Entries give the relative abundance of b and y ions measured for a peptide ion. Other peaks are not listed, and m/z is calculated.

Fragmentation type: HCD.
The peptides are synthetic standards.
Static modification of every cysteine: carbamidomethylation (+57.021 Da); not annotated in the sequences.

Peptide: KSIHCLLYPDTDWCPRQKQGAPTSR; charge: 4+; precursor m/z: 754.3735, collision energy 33
175.119:24.5 (y1)
262.151:3.8 (y2)
313.658:6.8 (b5 2+)
370.200:23.0 (b6 2+)
426.742:25.8 (b7 2+)
460.251:14.9 (y4)
466.277:7.6 (b4)
508.273:10.7 (b8 2+)
588.310:12.2 (y6)
613.342:43.4 (y11 2+)
626.308:9.8 (b5)
667.318:31.6 (y17 3+)
693.357:21.1 (y12 2+)
722.350:16.2 (b12 2+)
739.392:19.3 (b6)
786.397:83.3 (y13 2+)
843.910:19.6 (y14 2+)
852.476:34.0 (b7)
894.434:56.9 (y15 2+)
951.947:38.8 (y16 2+)
1000.474:100.0 (y17 2+)
1015.539:23.9 (b8)
1082.005:10.8 (y18 2+)

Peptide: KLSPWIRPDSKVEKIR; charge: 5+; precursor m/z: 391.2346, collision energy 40
175.119:89.5 (y1)
208.653:1.8 (y3 2+)
242.186:20.3 (b2)
273.174:4.1 (y4 2+)
287.184:6.1 (y7 3+)
288.203:49.4 (y2)
322.708:12.2 (y5 2+)
329.218:23.8 (b3)
357.877:1.0 (y9 3+)
386.756:7.4 (y6 2+)
394.221:1.4 (b10 3+)
409.910:1.8 (y10 3+)
416.298:69.8 (y3)
426.271:6.0 (b4)
430.272:9.6 (y7 2+)
447.605:6.4 (y11 3+)
487.785:1.7 (y8 2+)
509.632:2.0 (y12 3+)
536.311:6.0 (y9 2+)
545.341:100.0 (y4)
612.350:1.2 (b5)
614.362:3.0 (y10 2+)
644.409:58.9 (y5)
670.904:6.9 (y11 2+)
763.944:7.5 (y12 2+)
859.536:6.1 (y7)
974.563:2.2 (y8)
1071.616:6.1 (y9)

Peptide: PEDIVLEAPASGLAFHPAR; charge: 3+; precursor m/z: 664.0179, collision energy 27
175.119:3.7 (y1)
227.103:22.1 (b2)
240.638:4.9 (y4 2+)
246.156:1.4 (y2)
314.172:8.5 (y5 2+)
342.130:51.8 (b3)
343.209:35.5 (y3)
349.690:6.0 (y6 2+)
406.232:3.8 (y7 2+)
434.743:5.8 (y8 2+)
455.214:47.3 (b4)
478.259:9.6 (y9 2+)
480.268:20.5 (y4)
513.778:2.5 (y10 2+)
554.282:40.7 (b5)
562.304:100.0 (y11 2+)
597.823:47.9 (y12 2+)
627.336:23.6 (y5)
662.344:33.1 (y13 2+)
667.366:18.3 (b6)
698.373:26.9 (y6)
718.886:55.8 (y14 2+)
768.420:37.9 (y15 2+)
796.409:14.7 (b7)
811.457:5.7 (y7)
824.422:1.8 (b16 2+)
824.962:6.5 (y16 2+)
867.446:17.3 (b8)
868.479:18.9 (y8)
882.476:13.7 (y17 2+)
946.997:4.3 (y18 2+)
955.511:13.5 (y9)
1026.548:6.1 (y10)
1035.536:1.3 (b10)
1123.601:24.8 (y11)
1179.589:5.2 (b12)
1194.638:6.5 (y12)
1292.673:0.7 (b13)
1323.680:3.0 (y13)
1363.710:1.1 (b14)
1436.765:1.0 (y14)
1510.779:0.6 (b15)

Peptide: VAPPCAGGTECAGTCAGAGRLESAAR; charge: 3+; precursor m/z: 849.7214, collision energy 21
171.113:38.6 (b2)
175.119:3.0 (y1)
268.166:31.8 (b3)
365.218:6.3 (b4)
404.225:4.5 (y4)
525.249:5.2 (b5)
596.286:23.7 (b6)
653.308:5.3 (b7)
724.357:2.5 (y15 2+)
804.372:8.7 (y16 2+)
868.894:5.6 (y17 2+)
919.418:4.8 (y18 2+)
947.928:7.8 (y19 2+)
976.439:40.4 (y20 2+)
1011.958:13.5 (y21 2+)
1091.973:9.5 (y22 2+)
1140.499:100.0 (y23 2+)
1189.026:59.6 (y24 2+)